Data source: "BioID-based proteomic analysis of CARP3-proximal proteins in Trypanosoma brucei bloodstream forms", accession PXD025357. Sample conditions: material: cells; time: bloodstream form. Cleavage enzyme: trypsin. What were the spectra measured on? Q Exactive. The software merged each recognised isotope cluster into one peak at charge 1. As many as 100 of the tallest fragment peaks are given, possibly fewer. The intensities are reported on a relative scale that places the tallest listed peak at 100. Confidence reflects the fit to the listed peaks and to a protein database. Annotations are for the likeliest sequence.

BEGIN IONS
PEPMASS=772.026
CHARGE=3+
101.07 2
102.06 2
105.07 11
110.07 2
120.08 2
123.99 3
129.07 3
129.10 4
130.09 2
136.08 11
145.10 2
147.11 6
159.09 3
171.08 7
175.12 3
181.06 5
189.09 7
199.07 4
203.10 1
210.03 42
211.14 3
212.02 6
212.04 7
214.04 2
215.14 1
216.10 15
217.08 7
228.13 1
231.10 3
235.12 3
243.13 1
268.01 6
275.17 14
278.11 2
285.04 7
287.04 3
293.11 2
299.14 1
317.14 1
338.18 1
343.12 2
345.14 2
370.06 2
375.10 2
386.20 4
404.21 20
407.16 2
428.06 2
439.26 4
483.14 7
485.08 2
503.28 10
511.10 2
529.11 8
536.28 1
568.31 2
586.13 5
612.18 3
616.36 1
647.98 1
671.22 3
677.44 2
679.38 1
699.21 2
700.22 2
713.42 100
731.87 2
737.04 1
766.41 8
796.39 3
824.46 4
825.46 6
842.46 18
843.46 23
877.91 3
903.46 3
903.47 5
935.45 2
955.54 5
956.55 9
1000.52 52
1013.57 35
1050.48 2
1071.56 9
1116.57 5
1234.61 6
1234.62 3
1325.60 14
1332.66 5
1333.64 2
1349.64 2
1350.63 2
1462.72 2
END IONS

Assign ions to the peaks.
101.07: Q immonium
102.06: E immonium
110.07: H immonium
136.08: Y immonium
175.12: y1
199.07: b2-NH3
216.10: b2
299.14: b3-H2O
317.14: b3
338.18: y2
345.14: int. TEN
407.16: int. ENY
536.28: y9^2+
679.38: y5
731.87: y12^2+
766.41: y6
796.39: y13^2+
877.91: y14^2+
903.47: y7
1000.52: y8
1071.56: y9
1234.62: y10
1349.64: y11
1462.72: y12

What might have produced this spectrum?
SQTENYELDYAPHSELVYR
Confidence in the match: near certain

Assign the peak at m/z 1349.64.
You are looking at y11 at m/z 1349.64, which corresponds to the last 11 residues (DYAPHSELVYR), charge 1+.

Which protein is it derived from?
Dynein axonemal intermediate chain 4 (28H13.380, Q586W0), residues 704 to 722.

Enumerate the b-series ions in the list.
b2 and b3.

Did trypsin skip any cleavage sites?
None were missed.